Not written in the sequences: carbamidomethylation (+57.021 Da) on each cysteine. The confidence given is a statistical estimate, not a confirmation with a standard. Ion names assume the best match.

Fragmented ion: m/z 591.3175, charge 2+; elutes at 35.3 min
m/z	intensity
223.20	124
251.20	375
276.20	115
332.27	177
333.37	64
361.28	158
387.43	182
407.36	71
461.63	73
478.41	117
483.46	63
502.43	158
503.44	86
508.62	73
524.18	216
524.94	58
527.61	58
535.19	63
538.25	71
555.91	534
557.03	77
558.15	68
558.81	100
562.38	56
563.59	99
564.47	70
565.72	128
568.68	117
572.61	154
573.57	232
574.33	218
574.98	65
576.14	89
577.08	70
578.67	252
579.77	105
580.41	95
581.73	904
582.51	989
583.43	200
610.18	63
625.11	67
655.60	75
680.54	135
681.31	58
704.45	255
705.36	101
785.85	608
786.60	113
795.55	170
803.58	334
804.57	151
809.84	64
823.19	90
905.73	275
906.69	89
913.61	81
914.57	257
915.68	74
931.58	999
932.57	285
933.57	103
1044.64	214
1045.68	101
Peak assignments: y8 (931.58) | precursor-H2O²⁺ (582.51) | b2 (251.20) | y7 (803.58) | y8 isotope (932.57) | y8-NH3 (914.57) | y6 (704.45) | y9 (1044.64) | y3 (387.43) | b7 (795.55) | b3-H2O (361.28) | y4 (502.43) | y7 isotope (804.57) | b6 (680.54) | a2 (223.20) | b4 (478.41) | y6 isotope (705.36) | y9 isotope (1045.68) | y8-H2O (913.61) | y8-NH3 isotope (915.68)
Proposed peptide: HLQVSDDVIR
Certainty: confident
Mods: none
Calculated monoisotopic mass: 1180.6200 Da
Intensity explained: 45%
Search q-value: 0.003
Protein: Rab3 GTPase-activating protein non-catalytic subunit (Rab3gap2, Q8BMG7)
Organism: Mus musculus
Peptide ends: one end was not made by the enzyme
Stretches of unproven order: S5-D6, V8-R10

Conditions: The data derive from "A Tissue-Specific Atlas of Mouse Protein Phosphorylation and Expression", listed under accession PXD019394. Species sampled: Mus musculus. Sample details: run type: fraction series; material: brain; extract: whole proteome, in-gel tryptic digest; fraction: 3. Proteolysis: trypsin. Instrument used: LTQ Orbitrap. Fragmentation used: CID. Fragment m/z values are accurate only to about 0.5.